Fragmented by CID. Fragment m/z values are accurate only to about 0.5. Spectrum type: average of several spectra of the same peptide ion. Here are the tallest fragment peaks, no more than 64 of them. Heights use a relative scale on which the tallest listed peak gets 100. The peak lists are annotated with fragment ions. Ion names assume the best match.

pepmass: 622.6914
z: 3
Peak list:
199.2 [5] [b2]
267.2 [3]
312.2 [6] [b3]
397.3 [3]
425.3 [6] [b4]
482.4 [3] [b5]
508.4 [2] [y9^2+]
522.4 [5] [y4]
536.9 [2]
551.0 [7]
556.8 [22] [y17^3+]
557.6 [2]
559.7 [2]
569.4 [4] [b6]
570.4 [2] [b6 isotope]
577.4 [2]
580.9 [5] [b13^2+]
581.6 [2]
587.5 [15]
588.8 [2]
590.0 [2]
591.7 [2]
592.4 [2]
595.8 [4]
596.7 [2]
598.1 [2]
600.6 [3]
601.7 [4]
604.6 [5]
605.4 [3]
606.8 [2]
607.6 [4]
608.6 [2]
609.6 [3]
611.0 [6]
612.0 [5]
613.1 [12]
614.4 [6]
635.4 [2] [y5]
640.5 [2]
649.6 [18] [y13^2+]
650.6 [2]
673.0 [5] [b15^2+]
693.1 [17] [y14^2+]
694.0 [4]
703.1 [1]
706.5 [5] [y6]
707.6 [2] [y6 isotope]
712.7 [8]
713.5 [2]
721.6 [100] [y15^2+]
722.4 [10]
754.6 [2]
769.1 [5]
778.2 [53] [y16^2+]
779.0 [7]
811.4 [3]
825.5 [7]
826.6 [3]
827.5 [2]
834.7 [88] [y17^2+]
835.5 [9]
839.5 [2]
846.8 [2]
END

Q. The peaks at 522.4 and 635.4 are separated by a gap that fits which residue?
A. The step is 113.0; leucine or isoleucine (L/I) has residue mass 113.1 and matches it.

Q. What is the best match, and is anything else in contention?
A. VVIIGSGPAGHTAAIYLAR (99%)